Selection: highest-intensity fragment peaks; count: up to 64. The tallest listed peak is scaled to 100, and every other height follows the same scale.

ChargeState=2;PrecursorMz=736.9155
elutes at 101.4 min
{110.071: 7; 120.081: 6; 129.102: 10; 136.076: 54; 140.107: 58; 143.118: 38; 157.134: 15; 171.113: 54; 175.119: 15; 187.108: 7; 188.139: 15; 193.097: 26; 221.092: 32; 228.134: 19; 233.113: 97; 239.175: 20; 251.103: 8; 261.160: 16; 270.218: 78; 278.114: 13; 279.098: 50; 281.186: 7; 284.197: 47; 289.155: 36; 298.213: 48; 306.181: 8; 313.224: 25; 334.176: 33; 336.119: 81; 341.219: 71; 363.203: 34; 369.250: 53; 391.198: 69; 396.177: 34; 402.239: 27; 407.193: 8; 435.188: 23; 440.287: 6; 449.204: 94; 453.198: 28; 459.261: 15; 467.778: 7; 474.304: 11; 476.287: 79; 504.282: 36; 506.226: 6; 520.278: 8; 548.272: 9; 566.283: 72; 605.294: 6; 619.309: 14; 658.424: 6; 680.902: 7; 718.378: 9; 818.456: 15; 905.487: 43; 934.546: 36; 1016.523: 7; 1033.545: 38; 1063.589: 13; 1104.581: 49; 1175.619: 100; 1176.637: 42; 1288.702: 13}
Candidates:
1. K[+56.0262]LAAQSC[+57.0215]ALSLVR (very likely, 85%)
Formula: C63H113N19O19S | Calculated monoisotopic mass: 1471.8181 Da | Explained intensity: 25% | Cleavages seen: 9 of 12 | Protein match: ATP-dependent RNA helicase A (DHX9, Q08211) | Residues: 236-248 | Precursor neutral mass: 1471.816 Da | Residues whose order the peaks leave open: A8-L9, S10-V12
Fragment assignments:
1175.619: y11
270.218: a2
369.250: b3
1104.581: y10
298.213: b2
905.487: y8
1033.545: y9
818.456: y7
157.134: a1
175.119: y1
1288.702: y12
474.304: y4
281.186: b2-NH3
1016.523: y9-NH3
658.424: y6
440.287: b4

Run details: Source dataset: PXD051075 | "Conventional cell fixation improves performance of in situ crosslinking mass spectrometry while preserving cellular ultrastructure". Species listed for the study: Escherichia coli and Homo sapiens. Recorded for this sample: strain: A549; material: cells; treatment: 4% formaldehyde fixation; dose: 1 mM labeling reagent; time: 30 min labeling; medium: Ham's F-12K with 10% FBS. The proteins had been digested by trypsin. Data were collected with HCD fragmentation on Orbitrap Eclipse.